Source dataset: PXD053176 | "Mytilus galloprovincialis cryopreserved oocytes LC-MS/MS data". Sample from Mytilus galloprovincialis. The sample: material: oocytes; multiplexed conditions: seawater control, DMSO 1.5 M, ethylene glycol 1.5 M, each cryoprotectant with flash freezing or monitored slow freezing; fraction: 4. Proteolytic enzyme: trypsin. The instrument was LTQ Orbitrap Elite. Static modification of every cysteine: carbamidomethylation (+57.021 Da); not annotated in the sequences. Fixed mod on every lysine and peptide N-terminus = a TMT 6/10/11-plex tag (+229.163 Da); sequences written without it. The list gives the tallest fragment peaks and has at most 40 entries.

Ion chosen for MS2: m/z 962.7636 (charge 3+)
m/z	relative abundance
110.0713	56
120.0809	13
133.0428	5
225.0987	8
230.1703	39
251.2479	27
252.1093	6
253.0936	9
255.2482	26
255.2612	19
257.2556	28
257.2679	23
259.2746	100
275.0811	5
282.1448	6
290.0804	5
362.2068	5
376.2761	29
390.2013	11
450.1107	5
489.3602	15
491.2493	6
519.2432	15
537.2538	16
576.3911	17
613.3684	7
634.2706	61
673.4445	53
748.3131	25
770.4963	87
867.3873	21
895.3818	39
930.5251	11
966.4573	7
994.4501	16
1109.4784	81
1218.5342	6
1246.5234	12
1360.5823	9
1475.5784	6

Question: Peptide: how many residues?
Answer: 20 amino acid residues.

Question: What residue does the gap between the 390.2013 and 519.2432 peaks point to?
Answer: The gap is 129.0419, which matches glutamate (E), residue mass 129.0426.

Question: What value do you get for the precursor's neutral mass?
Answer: 2885.269 Da, where the mass equals 3 times (m/z − 1.00728).

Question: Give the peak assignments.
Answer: 376.2761 = y1 +K, 489.3602 = y2 +L, 576.3911 = y3 +S, 673.4445 = y4 +P, 770.4963 = y5 +P, 930.5251 = y6 +C, 390.2013 = b1 +C, 519.2432 = b2 +E, 634.2706 = b3 +N(+0.98), 748.3131 = b5 +GG, 895.3818 = b6 +F, 994.4501 = b7 +V, 1109.4784 = b8 +D, 1360.5823 = b10 +HN, 362.2068 = a1, 491.2493 = a2, 867.3873 = a6, 966.4573 = a7, 225.0987 = internal DH-CO, 252.1093 = internal HN, 253.0936 = internal DH, 275.0811 = internal NC, 282.1448 = internal PPS, 290.0804 = internal CE, 450.1107 = internal CEC, 110.0713 = immonium H, 120.0809 = immonium F, 133.0428 = immonium C(cam), 230.1703 = tag ion

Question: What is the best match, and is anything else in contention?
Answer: CEN(+0.98)GGFVDHNCECFCPPSLK (prob. 99%)

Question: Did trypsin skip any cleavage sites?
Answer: None.

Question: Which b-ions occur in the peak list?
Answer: b1, b2, b3, b5, b6, b7, b8 and b10.

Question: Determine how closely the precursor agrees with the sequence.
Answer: m/z calculated: 962.7622. Resulting error: +1.5 ppm.

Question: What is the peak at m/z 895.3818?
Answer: The peak at m/z 895.3818 comes from b6, that is, the first 6 residues (CENGGF), charge 1+.